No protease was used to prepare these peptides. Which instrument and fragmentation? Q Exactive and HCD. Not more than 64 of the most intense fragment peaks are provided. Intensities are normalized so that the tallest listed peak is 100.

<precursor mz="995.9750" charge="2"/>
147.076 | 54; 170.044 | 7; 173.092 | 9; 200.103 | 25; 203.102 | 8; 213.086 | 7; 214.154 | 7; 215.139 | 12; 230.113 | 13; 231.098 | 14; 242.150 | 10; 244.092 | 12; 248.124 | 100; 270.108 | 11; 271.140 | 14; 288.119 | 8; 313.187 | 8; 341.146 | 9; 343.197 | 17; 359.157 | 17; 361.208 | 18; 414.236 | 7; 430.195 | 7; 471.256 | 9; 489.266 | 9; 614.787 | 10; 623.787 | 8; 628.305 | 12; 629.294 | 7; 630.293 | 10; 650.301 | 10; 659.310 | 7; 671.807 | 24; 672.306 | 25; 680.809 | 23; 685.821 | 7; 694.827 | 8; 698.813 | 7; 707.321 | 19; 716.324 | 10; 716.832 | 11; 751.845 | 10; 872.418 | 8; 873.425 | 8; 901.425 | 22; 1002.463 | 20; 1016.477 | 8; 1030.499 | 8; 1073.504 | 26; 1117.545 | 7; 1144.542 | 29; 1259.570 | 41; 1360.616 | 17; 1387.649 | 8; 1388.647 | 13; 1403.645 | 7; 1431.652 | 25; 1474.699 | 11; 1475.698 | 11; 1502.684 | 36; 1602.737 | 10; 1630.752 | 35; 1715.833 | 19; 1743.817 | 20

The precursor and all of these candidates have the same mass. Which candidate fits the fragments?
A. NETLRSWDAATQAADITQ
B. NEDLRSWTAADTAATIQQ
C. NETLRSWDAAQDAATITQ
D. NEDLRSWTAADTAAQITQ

Choice D (NEDLRSWTAADTAAQITQ).

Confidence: 0.99
Peak labels:
147.076 → y1+
173.092 → TA internal
200.103 → AQ internal
214.154 → QI-CO internal
215.139 → IT internal
230.113 → y2-H2O+
231.098 → y2-NH3+
242.150 → QI internal
244.092 → b2+
248.124 → y2+
270.108 → ADT-H2O internal
271.140 → AAQ internal
288.119 → ADT internal
313.187 → AQI internal
343.197 → y3-H2O+
359.157 → TAAD internal
361.208 → y3+
414.236 → AQIT internal
471.256 → y4-H2O+
489.266 → y4+
628.305 → b5+
630.293 → b11++
671.807 → b12-H2O++
672.306 → b12-NH3++
680.809 → b12++
707.321 → b13-H2O++
716.324 → b13++
716.832 → b13++ 13C
751.845 → b14++
872.418 → b16++
873.425 → a7+
901.425 → b7+
1002.463 → b8+
1073.504 → b9+
1144.542 → b10+
1259.570 → b11+
1360.616 → b12+
1431.652 → b13+
1474.699 → a14+
1475.698 → a14+ 13C
1502.684 → b14+
1630.752 → b15+
1715.833 → a16+
1743.817 → b16+